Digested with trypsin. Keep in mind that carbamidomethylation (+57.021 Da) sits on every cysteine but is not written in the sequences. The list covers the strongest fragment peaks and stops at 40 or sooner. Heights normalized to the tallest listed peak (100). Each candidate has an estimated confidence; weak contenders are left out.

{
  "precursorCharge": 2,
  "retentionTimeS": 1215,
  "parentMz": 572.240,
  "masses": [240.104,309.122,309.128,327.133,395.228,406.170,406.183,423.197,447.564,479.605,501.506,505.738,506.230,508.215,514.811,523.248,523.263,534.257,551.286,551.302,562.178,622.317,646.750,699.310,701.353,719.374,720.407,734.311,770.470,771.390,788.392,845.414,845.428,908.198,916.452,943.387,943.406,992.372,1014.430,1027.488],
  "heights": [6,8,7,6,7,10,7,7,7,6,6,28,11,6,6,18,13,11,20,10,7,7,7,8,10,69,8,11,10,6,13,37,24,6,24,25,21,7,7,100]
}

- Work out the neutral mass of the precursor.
  With 1.00728 as the proton mass, (m/z − 1.00728) × 2 = 1142.465 Da.

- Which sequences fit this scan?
  EAGS(+79.97)PAQEFK (very strong, 99%)

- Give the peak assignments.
  b4-H3PO4 (327.133); prec-H3PO4++ (523.248); y4-NH3 (534.257); y4 (551.286); y5 (622.317); y6-H2O (701.353); y6 (719.374); y7-H3PO4 (788.392); y8-H3PO4 (845.414); y9-H3PO4 (916.452); y8 (943.387); y9 (1014.430)